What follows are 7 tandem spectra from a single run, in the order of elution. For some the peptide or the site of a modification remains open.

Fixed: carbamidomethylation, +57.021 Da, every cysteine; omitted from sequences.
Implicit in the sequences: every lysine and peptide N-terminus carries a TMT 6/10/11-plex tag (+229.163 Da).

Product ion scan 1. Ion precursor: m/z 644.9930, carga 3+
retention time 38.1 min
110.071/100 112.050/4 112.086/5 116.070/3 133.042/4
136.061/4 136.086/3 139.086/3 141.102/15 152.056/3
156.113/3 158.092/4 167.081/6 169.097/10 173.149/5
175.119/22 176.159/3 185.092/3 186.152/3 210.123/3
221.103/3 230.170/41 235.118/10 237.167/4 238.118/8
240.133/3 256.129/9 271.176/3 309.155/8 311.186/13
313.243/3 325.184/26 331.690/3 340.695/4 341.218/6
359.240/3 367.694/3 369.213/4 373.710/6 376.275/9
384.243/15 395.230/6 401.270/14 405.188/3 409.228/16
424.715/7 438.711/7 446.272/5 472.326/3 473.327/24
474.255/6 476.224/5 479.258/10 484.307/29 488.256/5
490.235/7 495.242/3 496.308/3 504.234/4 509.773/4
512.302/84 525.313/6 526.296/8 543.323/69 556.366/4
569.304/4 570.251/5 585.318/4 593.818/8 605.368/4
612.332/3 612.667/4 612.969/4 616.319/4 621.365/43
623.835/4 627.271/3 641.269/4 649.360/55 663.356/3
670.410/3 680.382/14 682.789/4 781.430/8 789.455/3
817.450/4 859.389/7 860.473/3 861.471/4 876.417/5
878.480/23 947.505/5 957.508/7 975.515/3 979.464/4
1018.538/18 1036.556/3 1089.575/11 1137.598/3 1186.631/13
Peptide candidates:
1. PGQHPAAS(+79.97)PTHPSAIR: 0.99
Calculated monoisotopic mass: 1931.9570 Da; Bonds covered: 12 of 15
Fragment assignments: immonium H at 110.071; immonium R-17 at 112.086; PA-28 internal at 141.102; y1-17 at 158.092; PS-18 internal at 167.081; PA internal at 169.097; y1 at 175.119; PS internal at 185.092; cleaved tag at 230.170; HP internal at 235.118; PSA-18 internal at 238.118; PAA internal at 240.133; PSA internal at 256.129; y2-17 at 271.176; b4^2 at 325.184; y6-18^2 at 331.690; y6^2 at 340.695; y3 at 359.240; PSAI internal at 369.213; b5^2 at 373.710; b2 at 384.243; b6^2 at 409.228; y4 at 446.272; y9-98^2 at 474.255; b8-98^2 at 479.258; a3 at 484.307; y10-98^2 at 509.773; b3 at 512.302; y5-18 at 525.313; y5-17 at 526.296; y5 at 543.323; y12-98^2 at 593.818; parent-98^3 at 612.332; parent-98^3 13C at 612.667; a4 at 621.365; b4 at 649.360; y6-17 at 663.356; y6 at 680.382; y7 at 781.430; a6 at 789.455; b6 at 817.450; y8-18 at 860.473; y8 at 878.480; y9-98 at 947.505; b8-98 at 957.508; y10-98 at 1018.538; y11-98 at 1089.575; y12-98 at 1186.631

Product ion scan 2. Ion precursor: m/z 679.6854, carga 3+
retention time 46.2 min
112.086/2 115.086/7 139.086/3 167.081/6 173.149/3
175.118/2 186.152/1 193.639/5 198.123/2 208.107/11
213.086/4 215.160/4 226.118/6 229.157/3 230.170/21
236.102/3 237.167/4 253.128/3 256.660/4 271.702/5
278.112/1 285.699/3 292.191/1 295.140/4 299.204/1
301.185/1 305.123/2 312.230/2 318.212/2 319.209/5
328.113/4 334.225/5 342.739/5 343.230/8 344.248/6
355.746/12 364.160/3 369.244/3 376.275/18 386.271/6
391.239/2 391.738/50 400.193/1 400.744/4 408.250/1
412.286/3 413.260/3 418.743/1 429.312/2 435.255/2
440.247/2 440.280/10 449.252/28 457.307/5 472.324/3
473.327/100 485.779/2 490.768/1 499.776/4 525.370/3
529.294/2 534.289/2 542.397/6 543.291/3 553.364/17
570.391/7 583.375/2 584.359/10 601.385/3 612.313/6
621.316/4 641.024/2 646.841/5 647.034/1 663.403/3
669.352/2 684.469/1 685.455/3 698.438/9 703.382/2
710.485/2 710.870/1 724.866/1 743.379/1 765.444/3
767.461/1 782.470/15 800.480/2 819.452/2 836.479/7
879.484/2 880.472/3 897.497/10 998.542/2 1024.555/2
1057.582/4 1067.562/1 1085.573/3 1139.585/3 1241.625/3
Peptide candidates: not identified

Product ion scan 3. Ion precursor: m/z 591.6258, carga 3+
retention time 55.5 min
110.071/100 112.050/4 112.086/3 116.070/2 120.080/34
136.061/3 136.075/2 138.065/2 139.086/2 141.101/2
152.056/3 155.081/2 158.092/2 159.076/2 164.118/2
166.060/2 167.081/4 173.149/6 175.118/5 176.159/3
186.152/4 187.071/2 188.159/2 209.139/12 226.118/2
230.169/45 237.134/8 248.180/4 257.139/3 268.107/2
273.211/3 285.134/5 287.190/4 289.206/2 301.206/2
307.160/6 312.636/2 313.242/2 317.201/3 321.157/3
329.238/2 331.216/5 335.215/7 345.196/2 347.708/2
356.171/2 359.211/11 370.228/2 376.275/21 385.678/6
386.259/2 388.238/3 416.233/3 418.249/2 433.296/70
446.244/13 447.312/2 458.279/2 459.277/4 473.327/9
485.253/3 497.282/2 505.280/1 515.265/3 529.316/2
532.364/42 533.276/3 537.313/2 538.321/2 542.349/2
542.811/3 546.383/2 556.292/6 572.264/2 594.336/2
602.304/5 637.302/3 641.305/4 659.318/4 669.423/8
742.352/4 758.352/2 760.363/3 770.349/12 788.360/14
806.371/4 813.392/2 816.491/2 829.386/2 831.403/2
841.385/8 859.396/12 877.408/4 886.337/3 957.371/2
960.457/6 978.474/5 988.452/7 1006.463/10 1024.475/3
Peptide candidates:
1. ESSS(+79.97)GEAFHVGK: 0.90
2. ESS(+79.97)SGEAFHVGK: 0.05
Calculated monoisotopic mass: 1771.8548 Da; Bonds covered: 9 of 11
Fragment assignments, assuming the first: immonium H at 110.071; immonium F at 120.080; GE-28 internal at 159.076; GE internal at 187.071; HV-28 internal at 209.139; cleaved tag at 230.169; HV internal at 237.134; FH-28 internal at 257.139; FH internal at 285.134; a1 at 331.216; y4^2 at 335.215; AFH internal at 356.171; b1 at 359.211; y1 at 376.275; a2 at 418.249; y2 at 433.296; b2 at 446.244; a3 at 505.280; b3-18 at 515.265; y3 at 532.364; b3 at 533.276; b9-98^2 at 572.264; b5-98 at 659.318; y4 at 669.423; b6-98 at 788.360; y5 at 816.491; b7-98 at 859.396; b6 at 886.337; b7 at 957.371; b8-98 at 1006.463

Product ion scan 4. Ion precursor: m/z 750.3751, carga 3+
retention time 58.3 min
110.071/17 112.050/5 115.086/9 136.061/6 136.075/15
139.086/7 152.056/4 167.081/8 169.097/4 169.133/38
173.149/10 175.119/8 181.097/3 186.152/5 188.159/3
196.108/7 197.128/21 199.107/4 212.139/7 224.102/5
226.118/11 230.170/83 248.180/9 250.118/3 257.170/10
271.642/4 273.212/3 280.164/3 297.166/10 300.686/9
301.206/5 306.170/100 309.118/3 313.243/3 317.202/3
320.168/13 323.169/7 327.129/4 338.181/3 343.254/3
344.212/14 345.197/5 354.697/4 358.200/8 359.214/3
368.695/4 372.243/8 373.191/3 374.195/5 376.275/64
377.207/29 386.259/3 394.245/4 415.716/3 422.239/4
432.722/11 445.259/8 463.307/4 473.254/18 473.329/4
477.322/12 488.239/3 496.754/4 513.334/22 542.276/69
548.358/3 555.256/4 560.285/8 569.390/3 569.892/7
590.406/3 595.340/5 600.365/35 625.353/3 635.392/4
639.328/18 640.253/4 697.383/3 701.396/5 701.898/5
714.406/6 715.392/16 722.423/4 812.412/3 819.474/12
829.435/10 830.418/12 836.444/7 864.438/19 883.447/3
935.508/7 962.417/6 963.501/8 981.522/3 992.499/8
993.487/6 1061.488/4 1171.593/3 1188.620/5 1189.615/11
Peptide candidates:
1. NES(+79.97)PPQVPVYNNSHK at M+1: 0.85
Calculated monoisotopic mass: 2247.1091 Da; Bonds covered: 9 of 14
Fragment assignments: immonium H at 110.071; immonium Y at 136.075; cleaved tag at 230.170; y2^2 at 257.170; y3^2 at 300.686; PPQ internal at 323.169; b1 at 344.212; y1 at 376.275; PPQV internal at 422.239; a2 at 445.259; b2 at 473.254; y2 at 513.334; b3-98 at 542.276; y3 at 600.365; b4-98 at 639.328; b3 at 640.253; y4-17 at 697.383; y4 at 714.406; b6-98 at 864.438; b6 at 962.417; b7-98 at 963.501; b7 at 1061.488

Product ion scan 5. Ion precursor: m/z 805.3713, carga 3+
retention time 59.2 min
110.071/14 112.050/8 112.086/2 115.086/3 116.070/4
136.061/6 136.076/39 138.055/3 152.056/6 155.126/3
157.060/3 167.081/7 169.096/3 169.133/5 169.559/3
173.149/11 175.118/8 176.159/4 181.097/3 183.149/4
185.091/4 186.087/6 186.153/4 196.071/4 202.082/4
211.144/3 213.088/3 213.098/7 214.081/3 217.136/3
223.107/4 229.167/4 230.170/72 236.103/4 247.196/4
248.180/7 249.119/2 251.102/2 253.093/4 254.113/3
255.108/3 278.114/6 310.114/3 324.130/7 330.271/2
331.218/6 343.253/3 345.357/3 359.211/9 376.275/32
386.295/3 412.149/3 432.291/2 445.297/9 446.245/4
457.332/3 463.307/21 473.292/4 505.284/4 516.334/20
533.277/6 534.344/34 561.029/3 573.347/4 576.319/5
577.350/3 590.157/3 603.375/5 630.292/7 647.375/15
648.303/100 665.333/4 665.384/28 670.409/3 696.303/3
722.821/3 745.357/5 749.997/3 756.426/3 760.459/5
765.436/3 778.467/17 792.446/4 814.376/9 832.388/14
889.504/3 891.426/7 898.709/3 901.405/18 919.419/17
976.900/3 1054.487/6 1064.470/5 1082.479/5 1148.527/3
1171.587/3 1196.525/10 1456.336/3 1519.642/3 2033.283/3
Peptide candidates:
1. ESSDPSSYNSS(+79.97)GQLMASK at M+1: 0.50
2. ESSDPSSYNS(+79.97)SGQLMASK at M+1: 0.45
Fragment assignments, assuming the first: immonium Y at 136.076; PS-18 internal at 167.081; PS internal at 185.091; GQ internal at 186.087; NS internal at 202.082; DP internal at 213.088; SY-28 internal at 223.107; cleaved tag at 230.170; SY internal at 251.102; YN internal at 278.114; a1 at 331.218; b1 at 359.211; y1 at 376.275; y2-18 at 445.297; b2 at 446.245; y2 at 463.307; a3 at 505.284; y3-18 at 516.334; b3 at 533.277; y3 at 534.344; b4-18 at 630.292; y4-18 at 647.375; b4 at 648.303; y4 at 665.384; b5 at 745.357; y5-18 at 760.459; y5 at 778.467; b6-18 at 814.376; b6 at 832.388; y6-17 at 889.504; a7 at 891.426; b7-18 at 901.405; b7 at 919.419; a8 at 1054.487; b8-18 at 1064.470; b8 at 1082.479; b9 at 1196.525

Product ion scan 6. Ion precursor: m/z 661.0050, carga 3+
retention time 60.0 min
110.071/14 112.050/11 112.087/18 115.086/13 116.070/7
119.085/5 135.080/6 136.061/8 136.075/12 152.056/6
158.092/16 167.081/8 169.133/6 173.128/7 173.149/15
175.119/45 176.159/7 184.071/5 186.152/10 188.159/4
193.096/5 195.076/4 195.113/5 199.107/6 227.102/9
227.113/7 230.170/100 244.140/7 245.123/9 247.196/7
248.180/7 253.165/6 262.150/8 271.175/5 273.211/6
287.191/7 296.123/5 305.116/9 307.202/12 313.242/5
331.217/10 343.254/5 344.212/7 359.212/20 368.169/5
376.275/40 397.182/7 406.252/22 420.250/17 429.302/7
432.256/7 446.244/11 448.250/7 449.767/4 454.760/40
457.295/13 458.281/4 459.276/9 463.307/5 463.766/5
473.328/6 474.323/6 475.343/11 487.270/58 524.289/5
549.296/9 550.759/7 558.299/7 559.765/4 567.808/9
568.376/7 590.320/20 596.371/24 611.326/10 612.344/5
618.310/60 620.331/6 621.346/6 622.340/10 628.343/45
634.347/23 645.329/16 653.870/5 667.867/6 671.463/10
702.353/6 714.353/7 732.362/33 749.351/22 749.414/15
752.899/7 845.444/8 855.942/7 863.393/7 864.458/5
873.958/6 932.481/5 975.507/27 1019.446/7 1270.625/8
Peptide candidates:
1. GGLRPES(+79.97)PESLTSVSR: 0.99
Calculated monoisotopic mass: 1979.9880 Da; Bonds covered: 11 of 15
Fragment assignments: immonium R-17 at 112.087; y1-17 at 158.092; y1 at 175.119; cleaved tag at 230.170; y2-18 at 244.140; y2-17 at 245.123; y2 at 262.150; b1 at 287.191; b4^2 at 307.202; b2 at 344.212; b6^2 at 420.250; a3 at 429.302; y4 at 448.250; b7-98^2 at 454.760; b3 at 457.295; y5 at 549.296; b9-98^2 at 567.808; b4-17 at 596.371; b10-98^2 at 611.326; parent-98^3 at 628.343; b11-98^2 at 667.867; y7 at 749.414; y9 at 975.507; y12-98 at 1270.625

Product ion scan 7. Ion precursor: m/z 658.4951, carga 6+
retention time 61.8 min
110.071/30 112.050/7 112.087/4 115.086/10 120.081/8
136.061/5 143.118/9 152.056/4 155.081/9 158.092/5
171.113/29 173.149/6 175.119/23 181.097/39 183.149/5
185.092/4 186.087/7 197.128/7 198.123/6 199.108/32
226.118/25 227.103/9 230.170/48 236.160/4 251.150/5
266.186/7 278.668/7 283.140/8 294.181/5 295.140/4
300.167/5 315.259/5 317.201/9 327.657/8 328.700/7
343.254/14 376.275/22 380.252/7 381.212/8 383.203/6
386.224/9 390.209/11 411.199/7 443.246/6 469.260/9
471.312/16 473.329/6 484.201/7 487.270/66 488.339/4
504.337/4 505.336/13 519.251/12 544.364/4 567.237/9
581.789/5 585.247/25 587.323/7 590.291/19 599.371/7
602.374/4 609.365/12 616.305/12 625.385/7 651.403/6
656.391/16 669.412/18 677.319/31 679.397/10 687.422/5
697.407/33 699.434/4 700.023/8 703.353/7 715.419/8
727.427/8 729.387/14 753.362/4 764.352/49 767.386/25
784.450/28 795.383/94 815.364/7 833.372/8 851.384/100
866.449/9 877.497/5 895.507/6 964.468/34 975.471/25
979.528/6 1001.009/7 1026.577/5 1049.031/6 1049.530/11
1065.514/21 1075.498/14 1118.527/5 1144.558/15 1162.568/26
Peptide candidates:
1. LQQGAGLESPQGQPEPGAAS(+79.97)PQRQQDLHLESPQR at M+2: 0.45
2. LQQGAGLES(+79.97)PQGQPEPGAASPQRQQDLHLESPQR at M+2: 0.35
Fragment assignments, assuming the first: immonium H at 110.071; immonium R-17 at 112.087; y1-17 at 158.092; y1 at 175.119; GAG internal at 186.087; PGA internal at 226.118; cleaved tag at 230.170; PQG internal at 283.140; a1 at 315.259; b1 at 343.254; y3-17 at 383.203; PQGQ internal at 411.199; b2 at 471.312; b3 at 599.371; y5 at 616.305; b4 at 656.391; a5 at 699.434; b5 at 727.427; y6 at 729.387; PQRQQD internal at 753.362; b6 at 784.450; y7 at 866.449; y8 at 979.528; b8 at 1026.577; y19-98^2 at 1049.031; y19-98^2 13C at 1049.530

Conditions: Sample origin: Homo sapiens. The study asks how pancreatic cancer cells adapt to pharmacologic inhibition of the amino acid transporter LAT1. MIA PaCa-2 cells were treated with the LAT1 inhibitor JPH203, and a second experiment combined it with the AKT inhibitor MK-2206. Each experiment is one TMT-multiplexed set: the phosphoproteomics set was enriched by IMAC and run as several fractions, and the combination set was run as two runs. Peptides were generated by digestion with trypsin. Analysis was carried out on Q Exactive.